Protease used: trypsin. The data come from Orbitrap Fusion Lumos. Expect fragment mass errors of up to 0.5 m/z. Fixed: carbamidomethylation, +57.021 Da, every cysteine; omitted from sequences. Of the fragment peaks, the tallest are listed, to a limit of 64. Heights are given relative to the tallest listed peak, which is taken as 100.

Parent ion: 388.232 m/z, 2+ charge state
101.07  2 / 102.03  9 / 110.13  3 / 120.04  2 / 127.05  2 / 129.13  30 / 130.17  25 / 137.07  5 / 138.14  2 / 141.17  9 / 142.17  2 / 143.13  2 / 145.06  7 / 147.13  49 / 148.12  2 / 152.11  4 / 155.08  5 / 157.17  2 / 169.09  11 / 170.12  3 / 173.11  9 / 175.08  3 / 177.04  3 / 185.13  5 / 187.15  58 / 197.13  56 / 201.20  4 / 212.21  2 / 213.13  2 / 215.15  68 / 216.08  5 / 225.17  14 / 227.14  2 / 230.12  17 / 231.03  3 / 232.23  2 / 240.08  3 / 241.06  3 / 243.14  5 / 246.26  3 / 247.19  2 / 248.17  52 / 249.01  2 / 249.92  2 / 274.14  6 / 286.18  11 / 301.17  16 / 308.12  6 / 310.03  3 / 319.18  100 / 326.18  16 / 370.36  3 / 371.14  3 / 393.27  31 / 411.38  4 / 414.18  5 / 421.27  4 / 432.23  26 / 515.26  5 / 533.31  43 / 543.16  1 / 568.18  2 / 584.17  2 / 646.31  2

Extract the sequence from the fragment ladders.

The uncharged mass of the precursor at m/z 388.232 (2+) is 774.449 Da.

y ions, from the C-terminus, starting at water plus a proton (19.018):
y1 147.13: +128.11 = K/Q
y2 248.17: +101.04 = T
y3 319.18: +71.01 = A
y4 432.23: +113.05 = L/I
y5 533.31: +101.08 = T
Remainder from the last y ion to MH+: 242.15 = a gap that could be E + L/I, or K/Q + N

So far the sequence reads [242.15]TLAT(K/Q), with masses in place of the unread parts. L is written for L/I.

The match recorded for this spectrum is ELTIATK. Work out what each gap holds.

The gap of 242.15 is EL, calculated 242.127.
The peptide's calculated mass is 774.449 Da.

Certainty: 95%
Other candidates: LETLATK (prob. 5%)
Assigned peaks (first sequence): y1 (147.13), y2 (248.17), y3 (319.18), y4 (432.23), y5 (533.31), b2 (243.14), y1-H2O (129.13), y2-H2O (230.12), y3-H2O (301.17), y4-H2O (414.18), y5-H2O (515.26), b2-H2O (225.17), b3-H2O (326.18), a1 (102.03), a2 (215.15)